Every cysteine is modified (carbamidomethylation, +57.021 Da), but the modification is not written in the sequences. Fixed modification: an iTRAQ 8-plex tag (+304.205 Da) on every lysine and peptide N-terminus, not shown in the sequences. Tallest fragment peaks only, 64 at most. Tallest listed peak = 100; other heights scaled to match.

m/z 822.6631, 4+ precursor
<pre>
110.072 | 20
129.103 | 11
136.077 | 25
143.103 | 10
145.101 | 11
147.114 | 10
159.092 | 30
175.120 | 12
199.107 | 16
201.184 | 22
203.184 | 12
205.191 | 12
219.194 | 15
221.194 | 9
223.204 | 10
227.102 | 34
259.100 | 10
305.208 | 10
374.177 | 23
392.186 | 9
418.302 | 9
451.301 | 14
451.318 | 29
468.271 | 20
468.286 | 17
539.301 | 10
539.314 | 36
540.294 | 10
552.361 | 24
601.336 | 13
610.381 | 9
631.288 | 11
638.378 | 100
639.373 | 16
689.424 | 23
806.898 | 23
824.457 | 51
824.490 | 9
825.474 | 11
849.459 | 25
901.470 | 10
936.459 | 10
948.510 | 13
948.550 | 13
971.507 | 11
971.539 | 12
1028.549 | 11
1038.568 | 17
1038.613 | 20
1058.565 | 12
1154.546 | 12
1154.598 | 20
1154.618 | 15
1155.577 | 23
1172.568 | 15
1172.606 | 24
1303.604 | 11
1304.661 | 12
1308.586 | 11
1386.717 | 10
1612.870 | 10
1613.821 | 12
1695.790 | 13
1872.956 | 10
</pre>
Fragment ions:
- 451.318: y1 +K
- 552.361: y2 +T
- 689.424: y3 +H
- 849.459: y4 +C
- 948.510: y5 +V
- 1386.717: y8 +FYQ
- 806.898: y10^2 +PE
- 936.459: y13^2 +AST
- 468.271: b1 +Y
- 539.314: b2 +A
- 638.378: b3 +V
- 824.457: b4 +W
- 971.539: b5 +F
- 1028.549: b6 +G
- 1172.606: b8 +GS
- 1058.565: y6-H2O
- 1154.598: b8-H2O
- 610.381: a3
- 199.107: internal TP
- 227.102: internal PE
- 110.072: Imm-H
- 136.077: Imm-Y
- 159.092: Imm-W
Ranked matches:
1. YAVWFGGSMLASTPEFYQVCHTK - confident, 99%
PTMs: only the fixed ones | Theoretical neutral mass: 3286.6405 Da | Error: -5.2 ppm | Intensity explained: 52% | Cleavages seen: 15 of 22 | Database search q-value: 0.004 | Neutral mass: 3286.623 Da | Residues whose order the peaks leave open: G7-S8, M9-L10, A11-T13, P14-E15, F16-Q18

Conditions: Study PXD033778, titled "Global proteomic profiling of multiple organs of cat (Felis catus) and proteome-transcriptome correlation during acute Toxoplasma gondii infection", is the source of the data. The sample analysed here came from Felis catus. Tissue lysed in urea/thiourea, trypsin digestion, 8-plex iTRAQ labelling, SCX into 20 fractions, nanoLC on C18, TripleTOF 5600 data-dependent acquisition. The sample: time: 7 days post-infection. The protease used was trypsin. These spectra were measured on TripleTOF 5600.